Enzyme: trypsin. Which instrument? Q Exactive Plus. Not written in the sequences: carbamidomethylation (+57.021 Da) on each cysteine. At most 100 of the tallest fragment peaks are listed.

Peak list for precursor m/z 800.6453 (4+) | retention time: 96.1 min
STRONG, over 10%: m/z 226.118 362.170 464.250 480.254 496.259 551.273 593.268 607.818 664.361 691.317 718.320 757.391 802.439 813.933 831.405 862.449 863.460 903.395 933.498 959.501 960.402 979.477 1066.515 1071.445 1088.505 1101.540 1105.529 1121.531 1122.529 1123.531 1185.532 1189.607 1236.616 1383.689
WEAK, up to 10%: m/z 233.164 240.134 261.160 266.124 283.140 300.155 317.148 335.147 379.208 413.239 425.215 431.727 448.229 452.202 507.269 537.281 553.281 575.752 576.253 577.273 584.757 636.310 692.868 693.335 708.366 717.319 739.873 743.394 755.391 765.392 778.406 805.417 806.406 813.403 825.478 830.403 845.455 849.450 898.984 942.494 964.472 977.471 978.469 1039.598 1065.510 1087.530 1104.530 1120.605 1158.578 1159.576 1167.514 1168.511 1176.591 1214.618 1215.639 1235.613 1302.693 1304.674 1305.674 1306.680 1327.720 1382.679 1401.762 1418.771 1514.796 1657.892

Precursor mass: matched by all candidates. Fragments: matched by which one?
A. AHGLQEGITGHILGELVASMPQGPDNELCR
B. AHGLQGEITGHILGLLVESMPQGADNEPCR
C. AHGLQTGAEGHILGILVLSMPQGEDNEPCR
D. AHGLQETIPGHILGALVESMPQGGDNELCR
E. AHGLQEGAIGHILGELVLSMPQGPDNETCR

Which one? A, AHGLQEGITGHILGELVASMPQGPDNELCR. For the b and y ions, the match counts are 28 for A, 14 for B, 5 for C, 8 for D and 7 for E.

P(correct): 99%
Labelled peaks: 335.147 y(2), 448.229 y(3), 577.273 y(4), 691.317 y(5), 903.395 y(7), 452.202 y(7)++, 960.402 y(8), 1185.532 y(10), 593.268 y(10)++, 266.124 b(3), 379.208 b(4), 507.269 b(5), 636.310 b(6), 693.335 b(7), 806.406 b(8), 964.472 b(10), 1101.540 b(11), 551.273 b(11)++, 1214.618 b(12), 607.818 b(12)++, 1327.720 b(13), 664.361 b(13)++, 692.868 b(14)++, 757.391 b(15)++, 813.933 b(16)++, 863.460 b(17)++, 898.984 b(18)++, 942.494 b(19)++, 1071.445 y(9)-NH3, 1167.514 y(10)-H2O, 1168.511 y(10)-NH3, 584.757 y(10)-NH3++, 805.417 b(16)-NH3++, 933.498 b(19)-H2O++, 226.118 int(PQ), 283.140 int(PQG), 300.155 int(EGI), 413.239 int(ILGE)